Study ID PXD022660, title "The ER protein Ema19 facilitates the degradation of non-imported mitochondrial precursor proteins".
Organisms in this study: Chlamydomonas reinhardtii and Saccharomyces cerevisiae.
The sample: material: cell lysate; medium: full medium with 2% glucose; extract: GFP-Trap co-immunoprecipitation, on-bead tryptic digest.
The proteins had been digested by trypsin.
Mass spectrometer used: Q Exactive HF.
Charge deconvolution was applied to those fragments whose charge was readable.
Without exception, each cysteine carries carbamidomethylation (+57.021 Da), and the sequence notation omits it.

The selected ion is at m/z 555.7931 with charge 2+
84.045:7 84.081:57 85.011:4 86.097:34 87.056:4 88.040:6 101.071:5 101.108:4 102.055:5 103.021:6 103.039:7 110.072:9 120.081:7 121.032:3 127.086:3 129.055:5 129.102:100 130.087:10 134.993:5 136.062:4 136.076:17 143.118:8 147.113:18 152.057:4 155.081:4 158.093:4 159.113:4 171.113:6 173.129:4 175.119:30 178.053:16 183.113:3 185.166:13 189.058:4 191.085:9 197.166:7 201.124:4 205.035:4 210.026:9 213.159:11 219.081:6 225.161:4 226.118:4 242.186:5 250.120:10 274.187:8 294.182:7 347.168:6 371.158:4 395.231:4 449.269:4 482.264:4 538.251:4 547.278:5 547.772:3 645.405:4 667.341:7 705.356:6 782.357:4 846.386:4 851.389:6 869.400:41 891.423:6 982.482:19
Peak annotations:
ion	m/z
y1 +K	147.113
y2 +F	294.182
y3 +T	395.231
y4 +S	482.264
y6 +AN	667.341
y7 +D	782.357
y8 +S	869.400
y9 +L	982.482
b2 +KL	242.186
y1-H2O	129.102
y1-NH3	130.087
y8-H2O	851.389
b2-NH3	225.161
a1	101.108
prec-NH3 2+	547.278
immonium K-NH3	84.081
immonium L/I	86.097
immonium N	87.056
immonium D	88.040
immonium F	120.081
Leading candidate: KLSDANSTFK (99%)
Chemical formula: C48H79N13O17
Share of listed intensity explained: 54%
Bond coverage: 8 of 9
From protein: Spindle pole body component SPC42 (SPC42, P36094)
Location: 124-133
Precursor neutral mass: 1109.572 Da
Order not shown by the fragments: A5-N6